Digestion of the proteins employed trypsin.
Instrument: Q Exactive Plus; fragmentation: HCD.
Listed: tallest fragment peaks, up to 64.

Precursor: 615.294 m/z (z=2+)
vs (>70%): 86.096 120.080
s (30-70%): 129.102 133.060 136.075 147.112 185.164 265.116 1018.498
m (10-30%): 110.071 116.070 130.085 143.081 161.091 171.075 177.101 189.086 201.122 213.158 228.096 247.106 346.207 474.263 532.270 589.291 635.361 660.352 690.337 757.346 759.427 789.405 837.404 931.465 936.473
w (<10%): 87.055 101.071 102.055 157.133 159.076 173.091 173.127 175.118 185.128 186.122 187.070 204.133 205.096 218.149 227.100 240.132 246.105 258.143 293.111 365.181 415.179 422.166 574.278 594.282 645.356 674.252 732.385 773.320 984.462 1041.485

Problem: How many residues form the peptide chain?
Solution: 12 residues.

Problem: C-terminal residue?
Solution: Lysine, i.e. K.

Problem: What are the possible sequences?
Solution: STGFFTDANAAK
P(correct): 99%

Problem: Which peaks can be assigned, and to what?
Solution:
- 120.080: immonium F
- 129.102: y1-H2O
- 147.112: y1
- 690.337: y7
- 228.096: b3-H2O
- 589.291: y6
- 837.404: y8
- 130.085: y1-NH3
- 161.091: a2
- 189.086: b2
- 474.263: y5
- 171.075: b2-H2O
- 201.122: y2-NH3
- 1041.485: y10
- 87.055: immonium N
- 246.105: b3
- 984.462: y9
- 218.149: y2